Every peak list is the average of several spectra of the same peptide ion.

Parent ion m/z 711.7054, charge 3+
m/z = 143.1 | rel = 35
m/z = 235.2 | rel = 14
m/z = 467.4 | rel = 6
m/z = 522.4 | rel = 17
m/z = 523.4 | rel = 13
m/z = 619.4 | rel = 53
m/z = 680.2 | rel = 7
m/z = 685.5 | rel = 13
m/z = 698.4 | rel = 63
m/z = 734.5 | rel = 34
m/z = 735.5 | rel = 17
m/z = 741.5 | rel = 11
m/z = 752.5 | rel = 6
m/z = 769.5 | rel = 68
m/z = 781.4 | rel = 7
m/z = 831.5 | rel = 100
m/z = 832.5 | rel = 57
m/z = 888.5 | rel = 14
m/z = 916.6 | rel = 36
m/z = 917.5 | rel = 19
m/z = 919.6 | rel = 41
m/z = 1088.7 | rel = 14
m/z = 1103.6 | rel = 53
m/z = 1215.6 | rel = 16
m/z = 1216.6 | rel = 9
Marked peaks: {"619.4": "y5", "734.5": "y6 +D", "831.5": "y7 +P", "1088.7": "y10 +GIS", "698.4": "b6", "769.5": "b7 +A", "916.6": "b8 +F", "1215.6": "b11 +EGI", "752.5": "b7-NH3", "235.2": "a2", "741.5": "a7", "888.5": "a8", "735.5": "y6 isotope", "832.5": "y7 isotope", "917.5": "b8 isotope", "1216.6": "b11 isotope"}
Proposed peptides: {"YVQHAVAFEGISPDVPLYK": "highly likely"}
Modifications: none; Theoretical neutral mass: 2132.0942 Da; Explained intensity: 73%; Bond coverage: 8 of 18; Stretches of unproven order: Y1-V6, G10-I11, V15-K19

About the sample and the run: Source organism: Zea mays. How were the ions fragmented? By HCD. Fragments were measured at unit resolution, so match them within 0.5 m/z.